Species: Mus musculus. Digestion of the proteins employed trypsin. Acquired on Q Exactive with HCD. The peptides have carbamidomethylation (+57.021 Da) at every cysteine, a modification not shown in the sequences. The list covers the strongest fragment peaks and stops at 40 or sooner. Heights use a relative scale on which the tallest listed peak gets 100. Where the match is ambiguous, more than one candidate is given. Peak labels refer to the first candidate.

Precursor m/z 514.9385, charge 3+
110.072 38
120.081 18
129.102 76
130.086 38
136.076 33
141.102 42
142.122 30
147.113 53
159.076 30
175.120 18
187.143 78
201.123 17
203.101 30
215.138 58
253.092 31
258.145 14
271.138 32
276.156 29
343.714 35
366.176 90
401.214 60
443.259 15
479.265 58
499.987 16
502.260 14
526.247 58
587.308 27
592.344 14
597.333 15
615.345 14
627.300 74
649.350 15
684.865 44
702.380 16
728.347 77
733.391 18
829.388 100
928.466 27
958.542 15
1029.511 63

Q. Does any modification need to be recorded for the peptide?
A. Yes. The peptide carries the following: a diglycine remnant of ubiquitin on K4.

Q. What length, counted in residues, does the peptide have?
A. A total of 13 residues.

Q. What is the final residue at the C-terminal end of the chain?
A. Lysine (K)

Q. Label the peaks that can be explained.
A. 147.113 -> y1 +K, 276.156 -> y2 +E, 526.247 -> y4 +SY, 627.300 -> y5 +T, 728.347 -> y6 +T, 829.388 -> y7 +T, 928.466 -> y8 +V, 1029.511 -> y9 +T, 215.138 -> b2 +IT, 615.345 -> b5 +GK(gg)T, 129.102 -> y1-H2O, 130.086 -> y1-NH3, 258.145 -> y2-H2O, 597.333 -> b5-H2O, 187.143 -> a2, 159.076 -> int. TG, 201.123 -> int. TV, 203.101 -> int. TT, 401.214 -> int. TGK(gg), 443.259 -> int. K(gg)TV, 502.260 -> int. TGK(gg)T, 136.076 -> Imm-Y

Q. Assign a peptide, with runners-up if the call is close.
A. ITGK(gg)TVTTTSYEK 0.99

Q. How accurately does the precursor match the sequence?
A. 0.0 ppm, based on a calculated m/z of 514.9385.

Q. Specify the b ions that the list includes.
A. b2 and b5.